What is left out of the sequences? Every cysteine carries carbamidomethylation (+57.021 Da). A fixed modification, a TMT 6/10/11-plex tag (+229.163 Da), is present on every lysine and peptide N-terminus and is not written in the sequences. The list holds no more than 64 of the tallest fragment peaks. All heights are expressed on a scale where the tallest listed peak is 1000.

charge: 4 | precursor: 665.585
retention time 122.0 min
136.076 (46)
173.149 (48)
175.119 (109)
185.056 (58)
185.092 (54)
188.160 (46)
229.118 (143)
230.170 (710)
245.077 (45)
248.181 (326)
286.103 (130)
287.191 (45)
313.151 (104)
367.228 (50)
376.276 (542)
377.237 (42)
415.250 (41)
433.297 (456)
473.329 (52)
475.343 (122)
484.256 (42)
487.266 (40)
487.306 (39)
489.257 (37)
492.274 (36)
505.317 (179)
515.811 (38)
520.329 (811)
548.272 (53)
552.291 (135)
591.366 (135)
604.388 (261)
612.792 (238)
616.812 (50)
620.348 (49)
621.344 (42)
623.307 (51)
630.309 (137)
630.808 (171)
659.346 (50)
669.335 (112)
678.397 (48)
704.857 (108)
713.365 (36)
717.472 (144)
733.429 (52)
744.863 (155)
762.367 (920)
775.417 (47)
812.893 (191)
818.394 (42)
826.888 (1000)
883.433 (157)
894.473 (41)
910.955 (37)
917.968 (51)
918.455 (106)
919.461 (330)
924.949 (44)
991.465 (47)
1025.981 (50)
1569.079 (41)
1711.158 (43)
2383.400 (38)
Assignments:
- y1 +K, 376.276
- y2 +G, 433.297
- y3 +S, 520.329
- y4 +A, 591.366
- y5 +S, 678.397
- y7 +TN[Deamidated], 894.473
- y15 2+, 918.455
- b1 +H, 367.228
- b7 2+, 548.272
- b8 2+ +E, 612.792
- b9 2+ +L, 669.335
- b10 2+ +A, 704.857
- b11 2+ +D, 762.367
- b12 2+ +E, 826.888
- b13 2+ +I, 883.433
- b15 2+ +TN[Deamidated], 991.465
- y6-H2O, 775.417
- b14-H2O 2+, 924.949
- b16-H2O 2+, 1025.981
- DE internal, 245.077
- intact tag, 230.170
Peptide: HAEQERDELADEITN[Deamidated]SASGK
Certainty: 95%
PTMs: deamidation on N15
Formula: C104[13C]8H181N29[15N]2O43
Theoretical neutral mass: 2658.3139 Da
Order taken from the database: A2-E5, R6-D7, T14-N15

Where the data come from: The specimen is from Homo sapiens. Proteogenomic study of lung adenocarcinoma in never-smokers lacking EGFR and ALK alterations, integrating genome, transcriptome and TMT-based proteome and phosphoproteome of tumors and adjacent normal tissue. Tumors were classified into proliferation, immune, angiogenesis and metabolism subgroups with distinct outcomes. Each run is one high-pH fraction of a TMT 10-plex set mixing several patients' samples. Experimental condition: material: lung tissue; clinical group: never-smoker lung adenocarcinoma without EGFR or ALK alteration; extract: tryptic peptides, high-pH reversed-phase fraction, global proteome; fraction: 22. Protein digestion was performed with trypsin. Recorded with HCD fragmentation (instrument: Q Exactive).